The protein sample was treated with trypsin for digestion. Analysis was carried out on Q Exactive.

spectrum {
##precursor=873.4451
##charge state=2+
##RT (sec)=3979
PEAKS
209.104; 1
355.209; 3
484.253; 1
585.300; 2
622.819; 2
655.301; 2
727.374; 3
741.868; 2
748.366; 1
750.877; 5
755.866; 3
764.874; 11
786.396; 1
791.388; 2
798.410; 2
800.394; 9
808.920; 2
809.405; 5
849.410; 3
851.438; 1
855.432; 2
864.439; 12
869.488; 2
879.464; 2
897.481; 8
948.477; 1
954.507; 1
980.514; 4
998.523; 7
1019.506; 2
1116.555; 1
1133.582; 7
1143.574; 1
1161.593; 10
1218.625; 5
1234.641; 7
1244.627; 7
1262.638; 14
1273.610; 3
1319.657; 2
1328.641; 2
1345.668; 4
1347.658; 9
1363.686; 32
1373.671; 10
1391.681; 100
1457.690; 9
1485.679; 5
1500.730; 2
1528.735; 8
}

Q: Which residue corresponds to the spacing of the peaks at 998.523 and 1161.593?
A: The residue matching the gap of 163.070 is tyrosine (Y), residue mass 163.063.

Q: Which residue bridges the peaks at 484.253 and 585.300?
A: The difference is 101.047, which corresponds to threonine (T), residue mass 101.048.

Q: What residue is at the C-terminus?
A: Lysine (K).

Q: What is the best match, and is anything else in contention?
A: ENVIRDAVTYTEHAK, probability 99%

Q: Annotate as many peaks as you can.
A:
y3+: 355.209
y4+: 484.253
y5+: 585.300
y6+: 748.366
y7+: 849.410
y8+: 948.477
y9+: 1019.506
y14++: 808.920
b6+: 727.374
b7+: 798.410
b8+: 897.481
b9+: 998.523
b10+: 1161.593
b11+: 1262.638
b12+: 1391.681
b13+: 1528.735
b13++: 764.874
b14++: 800.394
y11-NH3+: 1273.610
b8-H2O+: 879.464
b9-H2O+: 980.514
b10-H2O+: 1143.574
b11-H2O+: 1244.627
b11-H2O++: 622.819
b12-H2O+: 1373.671
b13-H2O++: 755.866
b14-H2O++: 791.388
a8+: 869.488
a11+: 1234.641
a12+: 1363.686
precursor-H2O++: 864.439
int HA: 209.104